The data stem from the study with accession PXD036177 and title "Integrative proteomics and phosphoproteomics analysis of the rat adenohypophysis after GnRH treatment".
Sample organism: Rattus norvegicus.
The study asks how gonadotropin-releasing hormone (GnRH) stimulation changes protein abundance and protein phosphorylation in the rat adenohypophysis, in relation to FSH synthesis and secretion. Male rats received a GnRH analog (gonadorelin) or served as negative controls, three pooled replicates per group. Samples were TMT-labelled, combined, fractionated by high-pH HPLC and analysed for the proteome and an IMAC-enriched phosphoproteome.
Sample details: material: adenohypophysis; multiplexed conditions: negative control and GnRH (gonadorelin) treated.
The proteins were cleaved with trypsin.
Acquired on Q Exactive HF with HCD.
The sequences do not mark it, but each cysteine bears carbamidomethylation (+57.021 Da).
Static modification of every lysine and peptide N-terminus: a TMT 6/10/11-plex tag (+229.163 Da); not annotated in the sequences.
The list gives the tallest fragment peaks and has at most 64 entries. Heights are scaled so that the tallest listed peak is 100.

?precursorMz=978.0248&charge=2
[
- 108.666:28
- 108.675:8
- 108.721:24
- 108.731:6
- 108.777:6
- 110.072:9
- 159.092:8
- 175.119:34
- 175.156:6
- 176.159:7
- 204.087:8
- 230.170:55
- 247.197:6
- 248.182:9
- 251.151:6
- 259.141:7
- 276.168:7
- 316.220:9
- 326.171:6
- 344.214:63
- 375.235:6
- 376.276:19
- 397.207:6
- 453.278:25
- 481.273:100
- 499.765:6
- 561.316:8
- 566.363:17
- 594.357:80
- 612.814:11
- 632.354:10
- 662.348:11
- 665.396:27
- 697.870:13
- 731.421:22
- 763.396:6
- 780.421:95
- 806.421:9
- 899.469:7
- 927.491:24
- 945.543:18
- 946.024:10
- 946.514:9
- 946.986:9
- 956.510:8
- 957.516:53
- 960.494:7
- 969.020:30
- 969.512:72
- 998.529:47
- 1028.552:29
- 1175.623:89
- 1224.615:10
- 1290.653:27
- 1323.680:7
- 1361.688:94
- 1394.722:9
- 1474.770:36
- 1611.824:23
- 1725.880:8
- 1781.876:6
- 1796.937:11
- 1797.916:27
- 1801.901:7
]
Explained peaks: y1 175.119 | y2 276.168 | y3 375.235 | y4 561.316 | y5 632.354 | y6 731.421 | y8 957.516 | y9 1028.552 | y10 1175.623 | y11 1290.653 | y12 1361.688 | y13 1474.770 | y14 1611.824 | y14++ 806.421 | b1 344.214 | b2 481.273 | b3 594.357 | b4 665.396 | b5 780.421 | b6 927.491 | b7 998.529 | b7++ 499.765 | b9 1224.615 | b9++ 612.814 | b10 1323.680 | b10++ 662.348 | b11 1394.722 | b11++ 697.870 | y2-NH3 259.141 | b5-NH3 763.396 | a1 316.220 | a2 453.278 | a3 566.363 | precursor-H2O++ 969.020 | precursor-NH3++ 969.512 | internal-HI 251.151 | internal-PEV 326.171 | internal-APEV 397.207 | immonium H 110.072 | immonium W 159.092 | cleaved tag 230.170
Best match: NHIADFAPEVAWVTR
Confidence in the match: 0.99
Competing matches: none found
Modifications: only the fixed ones | Precursor error: +4.4 ppm | Share of listed intensity explained: 83% | Bonds covered: 13 of 14 | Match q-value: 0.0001 | Precursor neutral mass: 1954.035 Da